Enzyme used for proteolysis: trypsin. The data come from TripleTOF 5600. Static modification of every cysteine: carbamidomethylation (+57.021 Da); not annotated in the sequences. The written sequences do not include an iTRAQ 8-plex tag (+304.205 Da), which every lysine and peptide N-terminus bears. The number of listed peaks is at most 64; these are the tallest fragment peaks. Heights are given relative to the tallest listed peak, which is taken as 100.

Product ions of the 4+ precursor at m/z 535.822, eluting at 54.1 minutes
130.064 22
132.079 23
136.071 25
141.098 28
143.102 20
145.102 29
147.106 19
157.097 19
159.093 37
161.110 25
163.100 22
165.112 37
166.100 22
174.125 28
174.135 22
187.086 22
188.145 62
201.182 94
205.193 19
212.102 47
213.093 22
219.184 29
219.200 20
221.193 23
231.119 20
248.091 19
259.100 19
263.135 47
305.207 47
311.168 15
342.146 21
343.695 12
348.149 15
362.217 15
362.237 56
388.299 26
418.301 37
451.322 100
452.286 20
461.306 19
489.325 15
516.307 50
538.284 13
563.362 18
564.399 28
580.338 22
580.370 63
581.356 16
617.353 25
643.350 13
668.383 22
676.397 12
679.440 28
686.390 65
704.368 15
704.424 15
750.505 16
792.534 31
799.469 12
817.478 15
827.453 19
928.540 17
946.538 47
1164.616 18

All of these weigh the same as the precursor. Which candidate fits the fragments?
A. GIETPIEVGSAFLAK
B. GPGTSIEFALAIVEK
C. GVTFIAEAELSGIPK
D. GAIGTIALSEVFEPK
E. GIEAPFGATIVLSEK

GPGTSIEFALAIVEK, candidate B. Per candidate, the matched b and y ions number 2 for A, 8 for B, 3 for C, 3 for D and 3 for E.

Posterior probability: 99%
Matched peaks: 362.24: b1; 451.32: y1; 516.31: b3; 580.37: y2; 617.35: b4; 679.44: y3; 686.39: b5-H2O; 792.53: y4; 799.47: b6-H2O; 817.48: b6; 946.54: b7; 1164.62: b9